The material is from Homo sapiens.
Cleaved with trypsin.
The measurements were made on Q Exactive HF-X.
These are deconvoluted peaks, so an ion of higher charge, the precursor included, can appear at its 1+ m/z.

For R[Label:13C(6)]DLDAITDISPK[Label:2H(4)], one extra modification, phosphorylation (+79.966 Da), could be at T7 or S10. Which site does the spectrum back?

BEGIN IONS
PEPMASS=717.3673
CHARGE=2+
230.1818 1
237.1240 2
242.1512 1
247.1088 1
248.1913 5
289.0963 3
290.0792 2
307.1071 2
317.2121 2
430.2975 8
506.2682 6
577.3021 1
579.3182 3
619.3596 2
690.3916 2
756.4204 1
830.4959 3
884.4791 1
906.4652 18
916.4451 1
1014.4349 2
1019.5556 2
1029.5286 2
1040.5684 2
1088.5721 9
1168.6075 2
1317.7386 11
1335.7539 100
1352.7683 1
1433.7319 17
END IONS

Checked against b8 at 906.4652 and b9 at 1019.5556: S10 fits, no fit for T7. The location is S10: R[Label:13C(6)]DLDAITDIS[Phospho]PK[Label:2H(4)].

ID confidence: confident
Labelled peaks: 230.18 y2-18, 248.19 y2, 317.21 y3-98, 430.30 y4-98, 506.27 b4, 577.30 b5, 690.39 b6, 830.50 y8-98, 906.47 b8, 1019.56 b9, 1088.57 b10-98, 1433.73 prec